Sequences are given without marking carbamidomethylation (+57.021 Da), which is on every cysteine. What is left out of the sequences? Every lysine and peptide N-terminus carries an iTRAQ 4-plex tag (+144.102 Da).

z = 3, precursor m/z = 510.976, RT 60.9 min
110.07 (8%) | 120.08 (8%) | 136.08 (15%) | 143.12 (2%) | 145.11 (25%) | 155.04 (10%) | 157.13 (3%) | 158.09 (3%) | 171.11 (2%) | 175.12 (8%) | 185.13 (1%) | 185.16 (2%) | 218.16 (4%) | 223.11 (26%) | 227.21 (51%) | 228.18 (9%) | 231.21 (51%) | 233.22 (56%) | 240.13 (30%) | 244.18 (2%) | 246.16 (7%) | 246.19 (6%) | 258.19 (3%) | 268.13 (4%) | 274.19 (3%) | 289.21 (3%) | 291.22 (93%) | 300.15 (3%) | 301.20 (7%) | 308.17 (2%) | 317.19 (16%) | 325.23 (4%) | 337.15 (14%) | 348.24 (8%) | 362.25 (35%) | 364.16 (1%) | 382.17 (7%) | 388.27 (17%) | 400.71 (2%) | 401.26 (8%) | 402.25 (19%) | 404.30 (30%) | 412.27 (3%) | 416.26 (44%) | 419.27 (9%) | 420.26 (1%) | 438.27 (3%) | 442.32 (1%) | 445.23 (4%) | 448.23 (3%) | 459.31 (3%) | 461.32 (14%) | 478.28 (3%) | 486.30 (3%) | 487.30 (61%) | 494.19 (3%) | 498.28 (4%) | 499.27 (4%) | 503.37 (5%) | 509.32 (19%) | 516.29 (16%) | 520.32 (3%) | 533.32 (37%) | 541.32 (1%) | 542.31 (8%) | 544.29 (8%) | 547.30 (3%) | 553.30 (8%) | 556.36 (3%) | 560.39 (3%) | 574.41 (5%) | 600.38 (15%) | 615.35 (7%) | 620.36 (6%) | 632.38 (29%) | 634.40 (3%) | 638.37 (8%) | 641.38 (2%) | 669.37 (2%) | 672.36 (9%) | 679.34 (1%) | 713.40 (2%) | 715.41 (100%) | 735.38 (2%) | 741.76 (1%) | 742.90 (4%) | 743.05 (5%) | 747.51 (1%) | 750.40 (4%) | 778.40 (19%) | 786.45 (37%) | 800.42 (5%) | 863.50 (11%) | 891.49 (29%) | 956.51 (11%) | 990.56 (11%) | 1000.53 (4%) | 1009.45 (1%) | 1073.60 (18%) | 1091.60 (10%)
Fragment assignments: 291.22 [y1 +K] | 419.27 [y2 +Q] | 533.32 [y3 +N] | 632.38 [y4 +V] | 246.16 [b1 +T] | 317.19 [b2 +A] | 416.26 [b3 +V] | 487.30 [b4 +A] | 600.38 [b5 +L] | 715.41 [b6 +D] | 786.45 [b7 +A] | 274.19 [y1-17] | 401.26 [y2-18] | 402.25 [y2-17] | 516.29 [y3-17] | 218.16 [a1] | 388.27 [a3] | 459.31 [a4] | 143.12 [int(AV-28)] | 157.13 [int(AL-28)] | 171.11 [int(AV)] | 185.13 [int(AL)] | 300.15 [int(ALD)] | 145.11 [cleaved tag]
Sequence: TAVALDAIVNQK
Conf.: 99%
Monoisotopic mass: 1529.9021 Da; Source protein: ATP synthase subunit alpha (atpA, Q5F4Z2); Residues: 176-187; Residues whose order the peaks leave open: none
Another precursor seems to contribute: HRDPGALVTYSGAAVLK (4+, m/z 511.54): 404.30 [y2] | 503.37 [y3] | 553.30 [b3] | 778.40 [b6] | 891.49 [b7] | 990.56 [b8] | 1091.60 [b9]

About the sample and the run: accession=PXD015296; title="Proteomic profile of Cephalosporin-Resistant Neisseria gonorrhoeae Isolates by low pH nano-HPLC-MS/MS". Sample: Neisseria gonorrhoeae. Recorded for this sample: material: cells; medium: GC agar; time: 20 h growth; extract: whole-cell lysate, tryptic peptides; itraq channels: reference strain ATCC 49226 (114) and three cephalosporin-resistant clinical isolates (115, 116, 117). The peptides result from digestion with trypsin. The peptides were measured on Q Exactive.